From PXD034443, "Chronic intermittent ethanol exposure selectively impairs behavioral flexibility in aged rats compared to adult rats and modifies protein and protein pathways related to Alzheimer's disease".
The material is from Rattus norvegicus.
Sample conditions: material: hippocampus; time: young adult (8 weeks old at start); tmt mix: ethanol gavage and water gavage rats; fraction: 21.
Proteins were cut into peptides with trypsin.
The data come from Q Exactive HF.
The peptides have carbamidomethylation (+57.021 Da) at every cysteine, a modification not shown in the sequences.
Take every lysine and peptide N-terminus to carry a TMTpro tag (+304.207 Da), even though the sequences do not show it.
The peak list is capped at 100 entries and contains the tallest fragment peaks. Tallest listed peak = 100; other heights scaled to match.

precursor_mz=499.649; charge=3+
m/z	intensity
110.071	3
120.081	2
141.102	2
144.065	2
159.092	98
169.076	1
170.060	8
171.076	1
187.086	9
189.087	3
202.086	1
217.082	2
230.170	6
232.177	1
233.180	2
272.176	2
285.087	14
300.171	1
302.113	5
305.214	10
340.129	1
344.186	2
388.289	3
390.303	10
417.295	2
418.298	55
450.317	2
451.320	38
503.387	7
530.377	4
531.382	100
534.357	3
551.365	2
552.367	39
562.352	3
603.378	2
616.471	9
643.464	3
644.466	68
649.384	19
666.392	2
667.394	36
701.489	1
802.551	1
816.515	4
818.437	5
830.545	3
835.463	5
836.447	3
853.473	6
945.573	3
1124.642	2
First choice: LLLWDTK
Chance of being right: 0.99
Also possible: n/a
Chemical formula: C59[13C]14H119N11[15N]4O17
Calculated monoisotopic mass: 1495.9259 Da
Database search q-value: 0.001
Precursor neutral mass: 1495.925 Da
Residues the ladder does not order: none
Fragment ions:
451.320  y1
552.367  y2
667.394  y3
853.473  y4
418.298  b1
531.382  b2
644.466  b3
830.545  b4
945.573  b5
534.357  y2-H2O
649.384  y3-H2O
835.463  y4-H2O
836.447  y4-NH3
390.303  a1
503.387  a2
616.471  a3
802.551  a4
189.087  int DT-CO
217.082  int DT
272.176  int LW-CO
300.171  int LW
302.113  int WD
159.092  immonium W
305.214  tag ion